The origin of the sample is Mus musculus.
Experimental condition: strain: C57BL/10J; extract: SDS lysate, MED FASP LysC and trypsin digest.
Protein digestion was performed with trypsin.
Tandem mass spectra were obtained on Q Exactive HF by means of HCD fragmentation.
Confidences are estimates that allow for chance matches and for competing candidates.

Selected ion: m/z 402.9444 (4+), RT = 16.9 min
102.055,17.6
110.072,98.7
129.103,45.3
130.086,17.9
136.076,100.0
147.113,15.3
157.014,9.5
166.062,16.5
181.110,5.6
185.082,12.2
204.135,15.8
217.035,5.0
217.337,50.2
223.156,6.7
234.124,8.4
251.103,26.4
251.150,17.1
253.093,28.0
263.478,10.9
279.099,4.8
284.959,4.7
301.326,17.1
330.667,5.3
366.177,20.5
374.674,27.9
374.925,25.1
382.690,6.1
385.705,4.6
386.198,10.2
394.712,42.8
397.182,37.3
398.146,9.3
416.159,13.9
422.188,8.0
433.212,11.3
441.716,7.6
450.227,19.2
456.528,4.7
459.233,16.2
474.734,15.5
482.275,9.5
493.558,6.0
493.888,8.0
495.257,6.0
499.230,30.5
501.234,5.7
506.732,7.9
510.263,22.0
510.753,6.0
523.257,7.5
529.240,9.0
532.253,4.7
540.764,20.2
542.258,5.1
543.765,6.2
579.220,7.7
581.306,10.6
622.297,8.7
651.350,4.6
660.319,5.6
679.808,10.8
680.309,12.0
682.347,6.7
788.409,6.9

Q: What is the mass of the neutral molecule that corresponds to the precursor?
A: 1607.748 Da [(m/z − 1.00728) × 4].

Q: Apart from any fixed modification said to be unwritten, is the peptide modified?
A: Modifications to report: none.

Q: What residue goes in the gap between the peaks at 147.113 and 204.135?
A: That is a gap of 57.022, so it matches glycine (G) (residue mass 57.021).

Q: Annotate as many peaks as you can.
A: 102.055 (Imm-E) | 110.072 (Imm-H) | 129.103 (y1-H2O) | 130.086 (y1-NH3) | 136.076 (Imm-Y) | 147.113 (y1) | 204.135 (y2) | 223.156 (a2) | 251.103 (DY-CO internal) | 251.150 (b2) | 253.093 (HD internal) | 263.478 (y6^3) | 279.099 (DY internal) | 366.177 (b3) | 374.674 (y11^4) | 374.925 (y11^4 M+1) | 386.198 (y6-NH3^2) | 394.712 (y6^2) | 416.159 (HDY internal) | 450.227 (y7-H2O^2) | 459.233 (y7^2) | 495.257 (y4) | 499.230 (y11^3) | 529.240 (b4) | 532.253 (y8-NH3^2) | 540.764 (y8^2) | 579.220 (HDYY internal) | 622.297 (y9^2) | 651.350 (y5) | 679.808 (y10^2) | 680.309 (y10^2 M+1) | 788.409 (y6)

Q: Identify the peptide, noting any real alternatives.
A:
* IHDYYEHRYQGK - 0.99